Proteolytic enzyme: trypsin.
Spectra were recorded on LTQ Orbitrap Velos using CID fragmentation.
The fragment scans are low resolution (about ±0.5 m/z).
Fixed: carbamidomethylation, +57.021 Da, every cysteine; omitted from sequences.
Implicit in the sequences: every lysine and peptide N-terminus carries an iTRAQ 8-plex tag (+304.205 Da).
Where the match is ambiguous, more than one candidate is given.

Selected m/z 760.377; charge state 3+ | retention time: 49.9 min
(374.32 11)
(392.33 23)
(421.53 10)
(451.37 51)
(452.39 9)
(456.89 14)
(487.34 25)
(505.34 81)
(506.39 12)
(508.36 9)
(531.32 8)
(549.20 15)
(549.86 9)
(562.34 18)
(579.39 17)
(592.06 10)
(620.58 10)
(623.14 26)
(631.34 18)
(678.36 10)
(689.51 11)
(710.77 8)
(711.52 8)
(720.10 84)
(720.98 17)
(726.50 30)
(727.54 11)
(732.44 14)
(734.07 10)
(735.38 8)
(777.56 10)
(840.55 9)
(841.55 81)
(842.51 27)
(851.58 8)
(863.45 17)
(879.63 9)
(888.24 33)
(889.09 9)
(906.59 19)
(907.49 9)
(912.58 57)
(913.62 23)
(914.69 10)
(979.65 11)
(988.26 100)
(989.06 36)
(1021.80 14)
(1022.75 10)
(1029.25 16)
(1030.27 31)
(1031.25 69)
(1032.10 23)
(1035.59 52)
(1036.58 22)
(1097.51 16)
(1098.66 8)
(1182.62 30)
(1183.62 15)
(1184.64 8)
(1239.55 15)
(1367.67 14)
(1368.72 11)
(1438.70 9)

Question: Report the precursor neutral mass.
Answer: 2278.109 Da; that is (m/z − 1.00728) times 3.

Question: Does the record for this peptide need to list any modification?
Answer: Yes. Modification(s): oxidation on M13.

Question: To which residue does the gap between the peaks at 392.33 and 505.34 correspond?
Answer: The observed gap, 113.01, agrees with the residue mass of leucine or isoleucine (L/I), 113.08.

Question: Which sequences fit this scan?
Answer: {"SLPSGCEFGQADM[Oxidation]QK": 0.99}

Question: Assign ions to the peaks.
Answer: y1 at 451.37, y2 at 579.39, y3 at 726.50, y4 at 841.55, y4(2+) at 421.53, y5 at 912.58, y5(2+) at 456.89, y7 at 1097.51, y8(2+) at 623.14, y13(2+) at 888.24, b1 at 392.33, b2 at 505.34, b4 at 689.51, b6 at 906.59, b7 at 1035.59, b8 at 1182.62, b8(2+) at 592.06, b9 at 1239.55, b9(2+) at 620.58, b10 at 1367.67, b11 at 1438.70, b11(2+) at 720.10, b12(2+) at 777.56, b2-H2O at 487.34, y1+i at 452.39, b2+i at 506.39, y3+i at 727.54, y4+i at 842.51, b6+i at 907.49, y5+i at 913.62, b7+i at 1036.58, y7+i at 1098.66, b8+i at 1183.62, b10+i at 1368.72

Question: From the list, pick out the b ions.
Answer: b1, b2, b4, b6, b7, b8, b9, b10, b11 and b12.

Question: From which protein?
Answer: E3 ubiquitin-protein ligase HUWE1 (Huwe1, P51593, Rattus norvegicus), residues 1035 to 1049.